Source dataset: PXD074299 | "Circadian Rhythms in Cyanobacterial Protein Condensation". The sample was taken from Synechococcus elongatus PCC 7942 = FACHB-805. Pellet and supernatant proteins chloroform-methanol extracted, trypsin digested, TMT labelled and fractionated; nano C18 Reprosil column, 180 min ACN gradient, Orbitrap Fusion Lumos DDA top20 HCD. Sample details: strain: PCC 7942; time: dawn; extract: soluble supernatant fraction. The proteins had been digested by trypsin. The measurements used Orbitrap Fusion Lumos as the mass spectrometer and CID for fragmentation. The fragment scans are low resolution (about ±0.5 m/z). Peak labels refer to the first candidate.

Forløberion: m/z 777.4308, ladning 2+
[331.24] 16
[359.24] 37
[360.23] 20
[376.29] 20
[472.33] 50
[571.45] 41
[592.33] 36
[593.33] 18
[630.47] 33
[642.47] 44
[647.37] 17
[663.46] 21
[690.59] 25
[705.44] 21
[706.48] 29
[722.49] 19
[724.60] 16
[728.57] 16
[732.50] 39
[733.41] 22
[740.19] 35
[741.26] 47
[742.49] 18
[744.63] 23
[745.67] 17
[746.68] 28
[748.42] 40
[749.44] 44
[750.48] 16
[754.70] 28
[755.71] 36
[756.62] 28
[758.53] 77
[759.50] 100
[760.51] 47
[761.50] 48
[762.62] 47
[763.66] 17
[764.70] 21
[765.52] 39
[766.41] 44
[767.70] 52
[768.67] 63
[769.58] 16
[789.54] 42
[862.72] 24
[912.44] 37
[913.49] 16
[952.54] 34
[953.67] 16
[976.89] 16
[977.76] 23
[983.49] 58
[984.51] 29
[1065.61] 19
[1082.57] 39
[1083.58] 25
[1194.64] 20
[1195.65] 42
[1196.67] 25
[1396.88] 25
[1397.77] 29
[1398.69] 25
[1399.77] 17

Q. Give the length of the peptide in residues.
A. 11 residues long.

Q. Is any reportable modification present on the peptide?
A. Yes. Modification entry: a TMT 6/10/11-plex tag on the N-terminus.

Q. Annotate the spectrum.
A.
y3 360.23
y6 765.52
y7 912.44
y8 983.49
y9 1082.57
y10 1195.65
b1 359.24
b2 472.33
b3 571.45
b4 642.47
b5 789.54
b6 952.54
b7 1065.61
b8 1194.64
a1 331.24
precursor-H2O^2 768.67
y7 13C 913.49
b6 13C 953.67
y8 13C 984.51
y9 13C 1083.58
y10 13C 1196.67

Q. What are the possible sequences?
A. (tmt)-ELVAFYLENAR 99%

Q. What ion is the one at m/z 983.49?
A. The peak at m/z 983.49 is the ion y8, which here means the last 8 residues (AFYLENAR), charge 1+.